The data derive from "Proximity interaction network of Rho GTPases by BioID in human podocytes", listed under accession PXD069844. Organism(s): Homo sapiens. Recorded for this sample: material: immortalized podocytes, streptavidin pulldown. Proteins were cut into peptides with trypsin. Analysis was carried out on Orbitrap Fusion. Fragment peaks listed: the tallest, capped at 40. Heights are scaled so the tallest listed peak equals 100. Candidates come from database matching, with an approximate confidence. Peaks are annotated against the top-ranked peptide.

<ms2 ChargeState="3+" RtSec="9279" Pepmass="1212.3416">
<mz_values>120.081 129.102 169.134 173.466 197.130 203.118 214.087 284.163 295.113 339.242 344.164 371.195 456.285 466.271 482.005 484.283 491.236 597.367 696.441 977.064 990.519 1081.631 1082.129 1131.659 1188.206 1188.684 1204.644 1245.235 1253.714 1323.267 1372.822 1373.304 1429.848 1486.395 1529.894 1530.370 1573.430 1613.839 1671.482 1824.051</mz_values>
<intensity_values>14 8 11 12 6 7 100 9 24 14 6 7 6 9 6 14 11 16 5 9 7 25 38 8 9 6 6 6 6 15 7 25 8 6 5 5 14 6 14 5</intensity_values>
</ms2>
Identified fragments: Imm-F 120.081; b2 295.113; b4 491.236; b9 990.519; y19^2 1081.631; y19^2+i 1082.129; b25^2 1323.267; y14 1613.839
Sequence: FM(+15.99)PVSSLIVGVDLVPIKPLPNVVTLQQDITTER (60%)
Measured neutral mass: 3634.003 Da